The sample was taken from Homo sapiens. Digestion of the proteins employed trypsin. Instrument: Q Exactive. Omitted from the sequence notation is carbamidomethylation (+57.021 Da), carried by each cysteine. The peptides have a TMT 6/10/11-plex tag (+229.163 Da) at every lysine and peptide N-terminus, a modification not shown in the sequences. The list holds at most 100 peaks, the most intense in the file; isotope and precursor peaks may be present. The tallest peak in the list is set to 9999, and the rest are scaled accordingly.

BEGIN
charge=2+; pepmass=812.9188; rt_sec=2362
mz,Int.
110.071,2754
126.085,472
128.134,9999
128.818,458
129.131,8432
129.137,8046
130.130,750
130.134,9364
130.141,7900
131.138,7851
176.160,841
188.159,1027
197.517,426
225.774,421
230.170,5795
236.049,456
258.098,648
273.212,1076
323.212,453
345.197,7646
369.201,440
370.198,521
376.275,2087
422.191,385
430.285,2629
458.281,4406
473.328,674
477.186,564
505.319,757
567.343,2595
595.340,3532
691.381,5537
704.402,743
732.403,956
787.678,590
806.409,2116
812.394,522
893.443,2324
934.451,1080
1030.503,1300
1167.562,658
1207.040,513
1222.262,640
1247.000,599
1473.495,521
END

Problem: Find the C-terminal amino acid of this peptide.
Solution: K (lysine).

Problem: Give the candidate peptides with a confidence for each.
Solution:
- DLHHSN(deam)GEEK 0.99

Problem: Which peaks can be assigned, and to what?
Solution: Imm-H 110.071; tag reporter 128.134; tag reporter 129.131; tag reporter 129.137; tag reporter 130.130; tag reporter 130.134; tag reporter 130.141; tag reporter 131.138; tag ion 230.170; b1 345.197; y1 376.275; a2 430.285; b2 458.281; int HHSN(deam) 477.186; y2 505.319; a3 567.343; b3 595.340; y4 691.381; a4 704.402; b4 732.403; y5 806.409; y6 893.443; b6 934.451; y7 1030.503; y8 1167.562

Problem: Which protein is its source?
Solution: Polypeptide N-acetylgalactosaminyltransferase 2 (GALNT2, Q10471), residues 55 to 64.

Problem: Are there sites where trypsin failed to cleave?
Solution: Zero missed sites.